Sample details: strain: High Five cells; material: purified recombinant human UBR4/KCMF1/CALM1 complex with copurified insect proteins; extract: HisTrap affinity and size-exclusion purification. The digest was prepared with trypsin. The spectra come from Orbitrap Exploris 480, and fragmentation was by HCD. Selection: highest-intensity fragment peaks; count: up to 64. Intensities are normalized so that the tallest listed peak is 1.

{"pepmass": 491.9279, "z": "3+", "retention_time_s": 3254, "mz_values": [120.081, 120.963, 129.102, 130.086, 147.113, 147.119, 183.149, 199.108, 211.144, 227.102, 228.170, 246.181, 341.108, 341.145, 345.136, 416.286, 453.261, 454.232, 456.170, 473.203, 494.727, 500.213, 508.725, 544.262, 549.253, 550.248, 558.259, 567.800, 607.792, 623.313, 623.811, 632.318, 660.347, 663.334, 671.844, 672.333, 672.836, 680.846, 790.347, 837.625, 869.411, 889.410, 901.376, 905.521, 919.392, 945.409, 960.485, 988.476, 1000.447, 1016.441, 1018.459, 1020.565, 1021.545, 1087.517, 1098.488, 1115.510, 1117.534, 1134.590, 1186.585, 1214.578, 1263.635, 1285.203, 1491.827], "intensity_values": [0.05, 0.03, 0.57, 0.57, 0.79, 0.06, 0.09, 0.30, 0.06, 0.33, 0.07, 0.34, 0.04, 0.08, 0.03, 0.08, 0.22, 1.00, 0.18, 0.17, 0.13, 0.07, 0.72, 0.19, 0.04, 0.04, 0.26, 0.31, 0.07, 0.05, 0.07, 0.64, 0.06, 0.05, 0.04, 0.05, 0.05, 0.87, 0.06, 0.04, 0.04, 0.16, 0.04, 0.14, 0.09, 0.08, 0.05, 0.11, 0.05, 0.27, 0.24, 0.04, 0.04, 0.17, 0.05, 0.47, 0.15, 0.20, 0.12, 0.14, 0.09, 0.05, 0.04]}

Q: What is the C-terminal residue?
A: Lysine (K).

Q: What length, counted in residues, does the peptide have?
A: 13 amino acid residues.

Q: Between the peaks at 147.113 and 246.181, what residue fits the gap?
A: Taking the difference yields 99.068, in agreement with valine (V), residue mass 99.068.

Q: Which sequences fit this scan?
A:
  IPENDFARDAVVK (confident)

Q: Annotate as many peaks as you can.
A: 147.113 is y1, 246.181 is y2, 416.286 is y4, 905.521 is y8, 453.261 is y8++, 1134.590 is y10, 567.800 is y10++, 1263.635 is y11, 632.318 is y11++, 680.846 is y12++, 211.144 is b2, 454.232 is b4, 129.102 is y1-H2O, 130.086 is y1-NH3, 228.170 is y2-H2O, 623.313 is y11-H2O++, 623.811 is y11-NH3++, 671.844 is y12-H2O++, 672.333 is y12-NH3++, 183.149 is a2, 199.108 is int PE-CO, 227.102 is int PE, 341.145 is int PEN, 456.170 is int PEND, 120.081 is F immonium, 672.836 is y12-NH3++ 13C

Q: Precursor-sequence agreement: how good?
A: Using the theoretical m/z of 491.9281, one obtains an error of -0.3 ppm.

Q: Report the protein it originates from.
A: 60 kDa SS-A/Ro ribonucleoprotein homolog (LOC113494479, A0A7E5VK22), residues 172 to 184.

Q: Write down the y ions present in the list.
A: y1, y2, y4, y8, y10, y11 and y12.